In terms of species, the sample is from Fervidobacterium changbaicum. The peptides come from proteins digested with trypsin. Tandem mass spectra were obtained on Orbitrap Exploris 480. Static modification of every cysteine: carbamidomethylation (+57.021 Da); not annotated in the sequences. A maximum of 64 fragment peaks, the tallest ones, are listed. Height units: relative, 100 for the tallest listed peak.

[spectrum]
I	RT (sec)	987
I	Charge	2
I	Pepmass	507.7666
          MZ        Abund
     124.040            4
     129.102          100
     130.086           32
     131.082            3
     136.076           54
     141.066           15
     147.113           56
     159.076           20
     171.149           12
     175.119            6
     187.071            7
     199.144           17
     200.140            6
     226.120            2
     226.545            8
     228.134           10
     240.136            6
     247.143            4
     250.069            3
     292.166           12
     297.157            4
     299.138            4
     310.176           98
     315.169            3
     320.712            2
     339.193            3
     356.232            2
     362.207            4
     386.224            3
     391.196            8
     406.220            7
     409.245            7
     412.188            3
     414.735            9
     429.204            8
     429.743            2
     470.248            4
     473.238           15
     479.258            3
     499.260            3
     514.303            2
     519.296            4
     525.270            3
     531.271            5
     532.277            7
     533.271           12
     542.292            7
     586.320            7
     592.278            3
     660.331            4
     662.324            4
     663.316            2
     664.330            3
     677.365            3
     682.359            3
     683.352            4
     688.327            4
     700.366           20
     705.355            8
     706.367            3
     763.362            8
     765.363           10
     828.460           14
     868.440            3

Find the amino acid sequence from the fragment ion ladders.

The precursor ion at m/z 507.7666 carries charge 2+, so its neutral mass is 1013.519 Da.

y ladder, starting at 19.018 for water plus a proton, read from the C-terminus:
y1 147.113: +128.095 = K
y2 310.176: +163.063 = Y
y3 473.238: +163.062 = Y
y4 586.320: +113.082 = L/I
y5 700.366: +114.046 = N
y6 828.460: +128.094 = K
MH+ exceeds the last y ion by 186.07, corresponding to a gap that may be W, or A + D, or E + G (this step gives no order)

From the N-terminus, the b series, with one proton (1.007) as its origin:
b? 187.071: +186.064 = a gap that may be W, or A + D, or E + G (this step gives no order)
b? 315.169: +128.098 = K
b? 429.204: +114.035 = N
b? 542.292: +113.088 = L/I
b? 705.355: +163.063 = Y
Last b ion to MH+ minus water: 291.16 = a gap that may be K + Y (this step gives no order)

Putting the steps together: {186.064}KNLYYK. This is not a full sequence. I and L are not distinguished.

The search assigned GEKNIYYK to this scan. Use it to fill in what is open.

- GE: calculated 186.064, observed 186.064
Its calculated mass is 1013.518 Da, and the precursor gives 1013.519.

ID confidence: firm, 99%
Annotation: [(147.11, "y(1)"), (310.18, "y(2)"), (473.24, "y(3)"), (586.32, "y(4)"), (700.37, "y(5)"), (828.46, "y(6)"), (414.74, "y(6)^2"), (479.26, "y(7)^2"), (187.07, "b(2)"), (315.17, "b(3)"), (429.20, "b(4)"), (542.29, "b(5)"), (705.36, "b(6)"), (129.10, "y(1)-H2O"), (130.09, "y(1)-NH3"), (292.17, "y(2)-H2O"), (406.22, "y(6)-NH3^2"), (470.25, "y(7)-H2O^2"), (297.16, "b(3)-H2O"), (525.27, "b(5)-NH3"), (688.33, "b(6)-NH3"), (159.08, "a(2)"), (677.37, "a(6)"), (200.14, "int. NI-CO"), (228.13, "int. NI"), (391.20, "int. NIY"), (519.30, "int. KNIY"), (136.08, "immonium Y")]